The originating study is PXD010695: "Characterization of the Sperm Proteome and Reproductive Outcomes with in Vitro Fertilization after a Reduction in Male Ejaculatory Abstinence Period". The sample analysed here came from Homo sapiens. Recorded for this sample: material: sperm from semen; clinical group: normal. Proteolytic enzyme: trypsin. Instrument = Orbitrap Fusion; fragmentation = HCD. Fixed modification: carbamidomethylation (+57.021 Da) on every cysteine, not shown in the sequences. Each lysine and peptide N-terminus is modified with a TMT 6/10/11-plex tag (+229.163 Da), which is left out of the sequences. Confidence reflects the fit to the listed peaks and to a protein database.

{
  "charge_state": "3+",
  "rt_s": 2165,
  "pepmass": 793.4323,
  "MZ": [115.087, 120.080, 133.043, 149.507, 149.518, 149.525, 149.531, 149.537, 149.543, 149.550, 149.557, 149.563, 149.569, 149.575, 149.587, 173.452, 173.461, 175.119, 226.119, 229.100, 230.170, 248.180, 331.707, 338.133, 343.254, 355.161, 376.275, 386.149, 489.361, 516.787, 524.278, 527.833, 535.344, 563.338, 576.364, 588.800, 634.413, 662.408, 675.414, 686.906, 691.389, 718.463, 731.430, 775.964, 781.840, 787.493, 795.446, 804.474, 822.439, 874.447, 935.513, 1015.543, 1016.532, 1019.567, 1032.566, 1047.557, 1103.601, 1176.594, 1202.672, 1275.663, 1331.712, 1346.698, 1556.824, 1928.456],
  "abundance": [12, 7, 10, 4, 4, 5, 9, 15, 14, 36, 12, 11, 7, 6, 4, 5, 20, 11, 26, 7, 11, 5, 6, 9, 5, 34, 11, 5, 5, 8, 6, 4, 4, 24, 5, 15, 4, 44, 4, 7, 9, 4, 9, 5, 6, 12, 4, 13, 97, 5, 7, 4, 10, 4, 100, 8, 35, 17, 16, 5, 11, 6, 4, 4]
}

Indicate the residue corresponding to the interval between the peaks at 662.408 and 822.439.
The gap equals 160.031 and corresponds to cysteine (C) with carbamidomethylation, which has a residue mass of 160.031.

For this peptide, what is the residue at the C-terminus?
R (arginine).

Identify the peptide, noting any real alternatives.
1. LGYVCPQEVAPMLQQFIR - highly likely

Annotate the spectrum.
120.080 = imm(F); 133.043 = imm(C(cam)); 175.119 = y1; 226.119 = int(PQ); 229.100 = int(PM); 230.170 = whole tag; 343.254 = b1; 355.161 = int(PQE); 386.149 = int(CPQ); 516.787 = y8²⁺; 535.344 = a3; 563.338 = b3; 634.413 = a4; 662.408 = b4; 691.389 = y5; 804.474 = y6; 822.439 = b5; 935.513 = y7; 1015.543 = y8-NH3; 1032.566 = y8; 1047.557 = b7; 1103.601 = y9; 1176.594 = b8; 1202.672 = y10; 1275.663 = b9; 1331.712 = y11; 1346.698 = b10; 1556.824 = y13

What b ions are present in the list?
b1, b3, b4, b5, b7, b8, b9 and b10.

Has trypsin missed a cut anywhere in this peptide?
Missed sites: 0.